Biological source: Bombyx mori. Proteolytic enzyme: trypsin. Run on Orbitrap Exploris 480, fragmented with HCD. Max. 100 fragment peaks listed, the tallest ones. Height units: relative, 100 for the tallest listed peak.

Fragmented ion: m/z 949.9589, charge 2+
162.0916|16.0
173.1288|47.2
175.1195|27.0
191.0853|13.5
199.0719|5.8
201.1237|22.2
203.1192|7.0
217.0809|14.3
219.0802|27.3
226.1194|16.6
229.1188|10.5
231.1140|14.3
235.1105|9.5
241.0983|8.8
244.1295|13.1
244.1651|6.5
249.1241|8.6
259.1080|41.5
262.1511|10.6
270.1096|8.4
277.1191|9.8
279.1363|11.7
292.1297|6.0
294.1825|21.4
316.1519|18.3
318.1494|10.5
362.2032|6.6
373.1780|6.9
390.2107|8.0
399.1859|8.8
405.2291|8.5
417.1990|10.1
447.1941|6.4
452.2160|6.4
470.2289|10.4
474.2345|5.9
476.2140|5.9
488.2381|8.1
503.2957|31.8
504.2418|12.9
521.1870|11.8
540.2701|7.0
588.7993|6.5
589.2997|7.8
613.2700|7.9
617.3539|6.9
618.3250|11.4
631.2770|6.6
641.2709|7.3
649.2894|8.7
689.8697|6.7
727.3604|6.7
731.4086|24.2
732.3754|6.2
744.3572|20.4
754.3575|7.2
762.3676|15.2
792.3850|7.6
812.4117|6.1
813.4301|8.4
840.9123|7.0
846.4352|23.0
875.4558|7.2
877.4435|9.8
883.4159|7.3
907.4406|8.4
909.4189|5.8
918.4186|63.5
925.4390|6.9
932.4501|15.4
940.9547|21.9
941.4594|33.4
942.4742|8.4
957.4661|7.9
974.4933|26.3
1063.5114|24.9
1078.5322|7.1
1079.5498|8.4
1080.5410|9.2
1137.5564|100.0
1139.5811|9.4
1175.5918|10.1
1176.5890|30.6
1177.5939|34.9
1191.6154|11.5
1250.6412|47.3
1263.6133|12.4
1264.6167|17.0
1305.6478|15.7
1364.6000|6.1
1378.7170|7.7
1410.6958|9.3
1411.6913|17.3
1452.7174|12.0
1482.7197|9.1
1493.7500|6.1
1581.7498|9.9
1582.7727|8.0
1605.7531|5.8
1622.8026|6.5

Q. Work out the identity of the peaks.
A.
175.1195 → y1 +R
262.1511 → y2 +S
617.3539 → y5 +LLE
877.4435 → y7 +ME
1063.5114 → y9 +DA
1191.6154 → y10 +K
1305.6478 → y11 +N
1452.7174 → y12 +F
1581.7498 → y13 +E
840.9123 → y14 2+ +V
219.0802 → b2 +SM
318.1494 → b3 +V
447.1941 → b4 +E
476.2140 → b8 2+
373.1780 → y3-H2O
191.0853 → a2
940.9547 → parent-H2O 2+
941.4594 → parent-H2O 2+ isotope

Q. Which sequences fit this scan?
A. SMVEFNKDAMELLESR
Reliability: firm, 99%